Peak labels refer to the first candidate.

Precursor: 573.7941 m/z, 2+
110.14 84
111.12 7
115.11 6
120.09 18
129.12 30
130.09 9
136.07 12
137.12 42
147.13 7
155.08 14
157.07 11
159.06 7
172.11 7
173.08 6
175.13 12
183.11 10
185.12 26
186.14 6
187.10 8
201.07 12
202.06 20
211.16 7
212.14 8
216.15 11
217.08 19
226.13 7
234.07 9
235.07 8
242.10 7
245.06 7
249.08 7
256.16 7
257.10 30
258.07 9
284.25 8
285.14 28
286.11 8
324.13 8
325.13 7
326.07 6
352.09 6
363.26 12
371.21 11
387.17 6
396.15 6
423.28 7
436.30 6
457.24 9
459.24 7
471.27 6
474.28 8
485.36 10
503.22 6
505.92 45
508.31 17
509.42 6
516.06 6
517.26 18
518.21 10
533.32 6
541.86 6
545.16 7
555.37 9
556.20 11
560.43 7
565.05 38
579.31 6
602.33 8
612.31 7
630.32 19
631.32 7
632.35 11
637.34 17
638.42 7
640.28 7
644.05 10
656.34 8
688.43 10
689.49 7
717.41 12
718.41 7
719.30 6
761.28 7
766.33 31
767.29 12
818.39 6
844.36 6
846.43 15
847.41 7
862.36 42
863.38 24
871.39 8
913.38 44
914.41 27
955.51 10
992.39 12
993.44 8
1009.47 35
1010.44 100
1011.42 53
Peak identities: 185.12 y(1); 371.21 y(2); 508.31 y(3); 637.34 y(4); 766.33 y(5); 913.38 y(6); 457.24 y(6)(2+); 1010.44 y(7); 505.92 y(7)(2+); 234.07 b(2); 216.15 b(2)-H2O; 217.08 b(2)-NH3; 363.26 b(3)-H2O; 565.05 precursor-H2O(2+); 110.14 immonium H; 120.09 immonium F; 159.06 immonium W; 509.42 y(3) isotope; 638.42 y(4) isotope; 767.29 y(5) isotope; 914.41 y(6) isotope; 1011.42 y(7) isotope
Call: K(+8)PFEEHWR(+10) (0.99)
Chemical formula: C41[13C]12H73N9[15N]6O13 | Share of listed intensity explained: 42% | Protein match: Succinate dehydrogenase [ubiquinone] flavoprotein subunit, mitochondrial (SDHA, P31040) | Position in protein: 616-623 | Order taken from the database: none

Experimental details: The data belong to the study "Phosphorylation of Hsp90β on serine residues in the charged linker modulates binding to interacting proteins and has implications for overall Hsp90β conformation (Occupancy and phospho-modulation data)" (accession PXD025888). The sample analysed here came from Homo sapiens. Instrument = Orbitrap Fusion. Expect fragment mass errors of up to 0.5 m/z.